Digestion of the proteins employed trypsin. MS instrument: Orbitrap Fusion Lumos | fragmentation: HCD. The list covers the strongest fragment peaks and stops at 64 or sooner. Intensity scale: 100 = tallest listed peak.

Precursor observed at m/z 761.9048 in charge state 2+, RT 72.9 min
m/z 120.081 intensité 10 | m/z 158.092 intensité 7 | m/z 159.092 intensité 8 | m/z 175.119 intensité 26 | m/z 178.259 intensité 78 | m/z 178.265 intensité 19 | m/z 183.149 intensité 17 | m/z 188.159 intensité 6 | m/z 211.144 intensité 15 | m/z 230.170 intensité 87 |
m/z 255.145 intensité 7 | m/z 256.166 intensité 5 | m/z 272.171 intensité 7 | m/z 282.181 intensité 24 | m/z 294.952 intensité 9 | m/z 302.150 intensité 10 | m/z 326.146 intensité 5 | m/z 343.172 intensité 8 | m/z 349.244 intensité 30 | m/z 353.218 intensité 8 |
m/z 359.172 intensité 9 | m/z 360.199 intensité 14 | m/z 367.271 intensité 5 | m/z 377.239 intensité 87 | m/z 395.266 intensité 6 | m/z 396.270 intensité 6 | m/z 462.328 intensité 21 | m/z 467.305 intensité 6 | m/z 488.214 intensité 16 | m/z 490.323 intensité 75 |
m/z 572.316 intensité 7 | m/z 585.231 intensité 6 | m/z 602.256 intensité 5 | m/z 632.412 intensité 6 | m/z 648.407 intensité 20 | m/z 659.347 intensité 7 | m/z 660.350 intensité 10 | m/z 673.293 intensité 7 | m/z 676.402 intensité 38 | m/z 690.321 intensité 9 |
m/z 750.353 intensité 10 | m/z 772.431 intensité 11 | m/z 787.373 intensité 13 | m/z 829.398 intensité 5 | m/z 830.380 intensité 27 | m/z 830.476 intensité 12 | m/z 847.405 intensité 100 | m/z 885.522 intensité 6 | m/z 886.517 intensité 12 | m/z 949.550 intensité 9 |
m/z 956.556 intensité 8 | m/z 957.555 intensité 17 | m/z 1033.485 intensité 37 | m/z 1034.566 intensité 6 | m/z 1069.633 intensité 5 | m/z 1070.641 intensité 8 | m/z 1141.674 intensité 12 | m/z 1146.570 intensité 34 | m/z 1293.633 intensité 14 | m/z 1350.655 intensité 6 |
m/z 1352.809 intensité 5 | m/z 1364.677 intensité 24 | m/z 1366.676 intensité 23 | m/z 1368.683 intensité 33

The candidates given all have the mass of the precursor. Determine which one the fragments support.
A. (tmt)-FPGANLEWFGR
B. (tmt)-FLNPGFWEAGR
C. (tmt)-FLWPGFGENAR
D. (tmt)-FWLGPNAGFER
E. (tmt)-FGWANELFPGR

Answer: C, (tmt)-FLWPGFGENAR.

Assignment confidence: confident
Ion assignments: 120.081 Imm-F, 158.092 y1-NH3, 159.092 Imm-W, 175.119 y1, 230.170 whole tag, 302.150 int(PGF), 343.172 y3-NH3, 349.244 a1, 359.172 int(PGFG), 360.199 y3, 377.239 b1, 462.328 a2, 488.214 int(PGFGE), 490.323 b2, 602.256 int(PGFGEN), 648.407 a3, 676.402 b3, 750.353 y7, 829.398 y8-H2O, 830.380 y8-NH3, 830.476 b5, 847.405 y8, 1033.485 y9, 1034.566 b7, 1146.570 y10